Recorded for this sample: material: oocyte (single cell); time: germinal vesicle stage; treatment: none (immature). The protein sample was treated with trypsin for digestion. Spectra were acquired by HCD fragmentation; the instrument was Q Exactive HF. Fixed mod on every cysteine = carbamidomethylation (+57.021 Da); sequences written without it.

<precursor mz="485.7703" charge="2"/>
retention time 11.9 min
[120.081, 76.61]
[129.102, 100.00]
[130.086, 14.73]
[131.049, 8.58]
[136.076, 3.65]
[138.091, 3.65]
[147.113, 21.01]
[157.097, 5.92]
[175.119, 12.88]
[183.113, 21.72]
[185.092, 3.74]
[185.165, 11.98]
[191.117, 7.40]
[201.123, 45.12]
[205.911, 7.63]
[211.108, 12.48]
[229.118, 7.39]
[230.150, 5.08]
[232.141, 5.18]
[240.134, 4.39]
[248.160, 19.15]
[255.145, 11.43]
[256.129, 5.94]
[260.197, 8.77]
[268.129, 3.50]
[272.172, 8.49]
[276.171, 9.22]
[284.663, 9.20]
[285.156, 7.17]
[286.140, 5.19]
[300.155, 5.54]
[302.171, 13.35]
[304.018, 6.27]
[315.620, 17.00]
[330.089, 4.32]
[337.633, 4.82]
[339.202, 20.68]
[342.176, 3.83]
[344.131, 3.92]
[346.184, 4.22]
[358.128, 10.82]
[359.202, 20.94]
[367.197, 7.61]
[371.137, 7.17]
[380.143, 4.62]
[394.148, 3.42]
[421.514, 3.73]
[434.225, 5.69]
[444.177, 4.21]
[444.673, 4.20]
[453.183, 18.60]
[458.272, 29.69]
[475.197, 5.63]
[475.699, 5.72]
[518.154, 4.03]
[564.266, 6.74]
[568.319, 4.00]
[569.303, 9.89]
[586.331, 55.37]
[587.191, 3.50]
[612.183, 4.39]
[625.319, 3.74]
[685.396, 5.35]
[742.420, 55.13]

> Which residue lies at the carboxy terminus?
Arginine (R).

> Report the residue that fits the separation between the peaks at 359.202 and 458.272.
Gap of 99.070 observed, consistent with residue mass 99.068 for valine (V).

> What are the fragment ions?
586.331 = y5; 742.420 = y7; 201.123 = a2; 458.272 = y4; 359.202 = y3; 175.119 = y1; 211.108 = b2-H2O; 255.145 = y2-NH3; 569.303 = y5-NH3; 284.663 = y5-H2O^2; 272.172 = y2; 367.197 = b4-H2O; 229.118 = b2; 285.156 = y5-NH3^2; 685.396 = y6; 286.140 = b3; 568.319 = y5-H2O; 342.176 = y3-NH3; 268.129 = b3-H2O

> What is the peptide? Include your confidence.
EVGVQVSPR
Confidence in the match: confident, 99%
Next best: -

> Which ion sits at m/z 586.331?
The ion y5 accounts for m/z 586.331: the last 5 residues (QVSPR), charge 1+.

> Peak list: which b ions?
b2 and b3.

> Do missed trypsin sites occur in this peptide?
The peptide contains none.